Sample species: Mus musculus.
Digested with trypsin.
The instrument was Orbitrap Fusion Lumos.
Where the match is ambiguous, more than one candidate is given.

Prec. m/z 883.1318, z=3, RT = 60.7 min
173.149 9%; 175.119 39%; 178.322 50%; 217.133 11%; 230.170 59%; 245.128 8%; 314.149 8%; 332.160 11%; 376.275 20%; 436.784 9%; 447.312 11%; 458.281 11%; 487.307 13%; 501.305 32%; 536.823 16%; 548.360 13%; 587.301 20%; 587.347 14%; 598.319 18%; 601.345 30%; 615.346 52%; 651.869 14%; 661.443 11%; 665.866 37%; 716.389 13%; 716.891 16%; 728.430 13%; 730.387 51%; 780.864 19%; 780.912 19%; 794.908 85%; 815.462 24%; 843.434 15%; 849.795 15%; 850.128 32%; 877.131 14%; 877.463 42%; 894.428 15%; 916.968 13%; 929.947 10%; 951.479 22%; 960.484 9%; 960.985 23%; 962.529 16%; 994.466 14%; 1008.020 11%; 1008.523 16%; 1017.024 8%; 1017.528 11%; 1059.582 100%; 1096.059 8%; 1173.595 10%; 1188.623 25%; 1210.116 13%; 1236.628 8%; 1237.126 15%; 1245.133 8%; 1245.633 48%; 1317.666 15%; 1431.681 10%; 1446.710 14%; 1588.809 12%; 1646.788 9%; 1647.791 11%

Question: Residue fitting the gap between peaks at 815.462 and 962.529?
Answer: The gap is 147.067, which matches phenylalanine (F), residue mass 147.068.

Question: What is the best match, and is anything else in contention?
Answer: (+229.16)-K(+100.02)K(+229.16)GEAEEEEPFSLPLTER (good, 90%)

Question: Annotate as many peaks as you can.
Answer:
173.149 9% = none; 175.119 39% = y1; 178.322 50% = none; 217.133 11% = int PF-CO; 230.170 59% = tag ion; 245.128 8% = int PF; 314.149 8% = int PFS-H2O; 332.160 11% = int PFS; 376.275 20% = none; 436.784 9% = b3^2+; 447.312 11% = none; 458.281 11% = b1; 487.307 13% = none; 501.305 32% = b4^2+; 536.823 16% = b5^2+; 548.360 13% = none; 587.301 20% = none; 587.347 14% = none; 598.319 18% = y5-NH3; 601.345 30% = b6^2+; 615.346 52% = y5; 651.869 14% = none; 661.443 11% = none; 665.866 37% = b7^2+; 716.389 13% = none; 716.891 16% = none; 728.430 13% = y6; 730.387 51% = b8^2+; 780.864 19% = none; 780.912 19% = none; 794.908 85% = b9^2+; 815.462 24% = y7; 843.434 15% = b10^2+; 849.795 15% = none; 850.128 32% = none; 877.131 14% = precursor-H2O^3+; 877.463 42% = precursor-NH3^3+; 894.428 15% = none; 916.968 13% = b11^2+; 929.947 10% = none; 951.479 22% = b12-H2O^2+; 960.484 9% = b12^2+; 960.985 23% = none; 962.529 16% = y8; 994.466 14% = none; 1008.020 11% = b13-H2O^2+; 1008.523 16% = b13-NH3^2+; 1017.024 8% = b13^2+; 1017.528 11% = b13^2+ 13C; 1059.582 100% = y9; 1096.059 8% = none; 1173.595 10% = none; 1188.623 25% = y10; 1210.116 13% = none; 1236.628 8% = none; 1237.126 15% = none; 1245.133 8% = none; 1245.633 48% = none; 1317.666 15% = y11; 1431.681 10% = none; 1446.710 14% = y12; 1588.809 12% = b9; 1646.788 9% = y14; 1647.791 11% = y14 13C